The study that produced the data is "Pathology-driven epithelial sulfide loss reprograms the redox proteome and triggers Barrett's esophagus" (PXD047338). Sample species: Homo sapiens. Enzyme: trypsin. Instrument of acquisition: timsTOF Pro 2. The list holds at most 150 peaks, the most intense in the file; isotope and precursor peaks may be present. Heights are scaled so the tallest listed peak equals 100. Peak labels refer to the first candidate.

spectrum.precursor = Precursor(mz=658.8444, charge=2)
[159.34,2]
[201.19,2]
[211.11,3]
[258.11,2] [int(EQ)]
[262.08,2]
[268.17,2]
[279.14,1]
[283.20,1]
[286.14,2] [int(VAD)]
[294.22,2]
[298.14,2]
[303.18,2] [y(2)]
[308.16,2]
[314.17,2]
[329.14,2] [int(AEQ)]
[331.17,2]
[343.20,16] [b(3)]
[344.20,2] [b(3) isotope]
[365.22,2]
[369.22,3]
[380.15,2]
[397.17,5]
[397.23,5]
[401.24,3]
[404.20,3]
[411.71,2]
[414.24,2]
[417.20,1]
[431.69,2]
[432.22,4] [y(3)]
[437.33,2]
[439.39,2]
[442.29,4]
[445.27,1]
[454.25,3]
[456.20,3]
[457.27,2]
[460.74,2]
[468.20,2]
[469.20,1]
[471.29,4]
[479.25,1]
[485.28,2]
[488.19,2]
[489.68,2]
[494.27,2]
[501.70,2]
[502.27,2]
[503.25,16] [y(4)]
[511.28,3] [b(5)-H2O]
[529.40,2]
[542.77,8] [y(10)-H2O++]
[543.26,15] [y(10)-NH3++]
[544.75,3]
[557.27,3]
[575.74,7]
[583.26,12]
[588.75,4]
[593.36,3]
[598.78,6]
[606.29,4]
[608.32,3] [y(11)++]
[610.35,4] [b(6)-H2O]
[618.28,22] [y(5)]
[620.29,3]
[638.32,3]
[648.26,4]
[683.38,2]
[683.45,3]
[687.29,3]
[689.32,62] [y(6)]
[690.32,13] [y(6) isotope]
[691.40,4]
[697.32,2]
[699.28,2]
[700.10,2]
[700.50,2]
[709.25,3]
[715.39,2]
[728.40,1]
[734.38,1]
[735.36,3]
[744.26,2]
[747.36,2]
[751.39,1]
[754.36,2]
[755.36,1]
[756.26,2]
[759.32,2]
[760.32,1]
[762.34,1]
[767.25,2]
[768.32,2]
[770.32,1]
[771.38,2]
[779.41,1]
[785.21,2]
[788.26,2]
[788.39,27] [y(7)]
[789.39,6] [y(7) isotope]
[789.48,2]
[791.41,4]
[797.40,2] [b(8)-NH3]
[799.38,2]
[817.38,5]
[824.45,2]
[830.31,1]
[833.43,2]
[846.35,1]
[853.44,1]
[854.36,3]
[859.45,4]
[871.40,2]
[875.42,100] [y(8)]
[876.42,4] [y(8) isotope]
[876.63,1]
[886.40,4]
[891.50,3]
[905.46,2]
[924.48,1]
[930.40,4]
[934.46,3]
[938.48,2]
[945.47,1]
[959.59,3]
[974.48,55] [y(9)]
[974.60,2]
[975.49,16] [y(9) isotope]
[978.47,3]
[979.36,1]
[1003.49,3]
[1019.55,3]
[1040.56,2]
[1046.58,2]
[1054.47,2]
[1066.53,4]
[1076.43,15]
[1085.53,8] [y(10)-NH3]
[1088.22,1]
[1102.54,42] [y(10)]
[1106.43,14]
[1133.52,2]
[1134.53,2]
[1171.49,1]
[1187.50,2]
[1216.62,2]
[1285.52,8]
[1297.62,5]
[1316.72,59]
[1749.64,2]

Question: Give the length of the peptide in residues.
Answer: 12 residues in total.

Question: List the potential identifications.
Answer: TLQVSVADAEQR (prob. 0.99)

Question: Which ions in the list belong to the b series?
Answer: b3.

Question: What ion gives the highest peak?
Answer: That's y(8) at m/z 875.42, in other words the last 8 residues (SVADAEQR), charge 1+.

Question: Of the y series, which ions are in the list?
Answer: y2, y3, y4, y5, y6, y7, y8, y9, y10 and y11.

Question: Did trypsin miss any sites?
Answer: Zero.